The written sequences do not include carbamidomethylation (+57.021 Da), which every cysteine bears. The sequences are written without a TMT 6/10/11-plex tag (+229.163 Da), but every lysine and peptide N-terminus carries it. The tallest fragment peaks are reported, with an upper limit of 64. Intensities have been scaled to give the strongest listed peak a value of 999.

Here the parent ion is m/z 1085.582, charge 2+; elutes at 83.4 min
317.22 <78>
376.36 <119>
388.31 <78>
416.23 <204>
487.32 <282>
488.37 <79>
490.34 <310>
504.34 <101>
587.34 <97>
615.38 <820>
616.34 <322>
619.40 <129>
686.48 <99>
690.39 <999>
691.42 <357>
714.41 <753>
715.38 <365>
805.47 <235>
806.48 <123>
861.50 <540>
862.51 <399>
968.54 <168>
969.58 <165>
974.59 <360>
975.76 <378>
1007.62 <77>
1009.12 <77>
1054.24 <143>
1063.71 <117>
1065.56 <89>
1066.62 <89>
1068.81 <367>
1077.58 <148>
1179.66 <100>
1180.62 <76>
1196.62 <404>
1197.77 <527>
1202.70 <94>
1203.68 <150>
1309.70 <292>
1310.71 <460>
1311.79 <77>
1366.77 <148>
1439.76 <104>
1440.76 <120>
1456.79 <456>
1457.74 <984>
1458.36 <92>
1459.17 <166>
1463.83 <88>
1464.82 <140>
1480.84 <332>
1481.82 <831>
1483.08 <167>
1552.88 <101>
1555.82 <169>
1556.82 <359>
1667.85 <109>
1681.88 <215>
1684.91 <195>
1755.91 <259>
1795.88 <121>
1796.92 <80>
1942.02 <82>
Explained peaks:
| m/z | ion |
|---|---|
| 317.22 | b1 |
| 376.36 | y1 |
| 388.31 | a2 |
| 416.23 | b2 |
| 487.32 | b3 |
| 488.37 | b3 13C |
| 490.34 | y2 |
| 587.34 | a4 |
| 615.38 | b4 |
| 616.34 | b4 13C |
| 619.40 | y3 |
| 686.48 | a5 |
| 690.39 | y4 |
| 691.42 | y4 13C |
| 714.41 | b5 |
| 715.38 | b5 13C |
| 805.47 | y5 |
| 806.48 | y5 13C |
| 861.50 | b6 |
| 968.54 | y6 |
| 974.59 | b7 |
| 1065.56 | y7-NH3 |
| 1179.66 | y8-NH3 |
| 1180.62 | y8-NH3 13C |
| 1196.62 | y8 |
| 1202.70 | b9 |
| 1309.70 | y9 |
| 1439.76 | y10-NH3 |
| 1456.79 | y10 |
| 1463.83 | b11-NH3 |
| 1480.84 | b11 |
| 1555.82 | y11 |
Best match: SVAQVFLNNYDAENK
How sure: 99%
Mods: only the fixed ones
Calculated monoisotopic mass: 2169.1472 Da
Source protein: Myeloblastin (PRTN3, P24158)
Residues: 101-115
Protein's organism: Homo sapiens
Order taken from the database: none

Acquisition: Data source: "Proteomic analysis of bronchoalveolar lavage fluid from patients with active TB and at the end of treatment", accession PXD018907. The sample was sourced from Homo sapiens. Sample details: material: bronchoalveolar lavage fluid supernatant; mixed groups: active TB pretreatment and end of treatment in one TMT set; extract: albumin and IgG depleted, C18 StageTip fractionated peptides; fraction: fraction 6. For digestion, trypsin was used. The peptide ions were fragmented by CID; the mass spectrometer was Orbitrap Fusion Lumos. The fragment scans are low resolution (about ±0.5 m/z).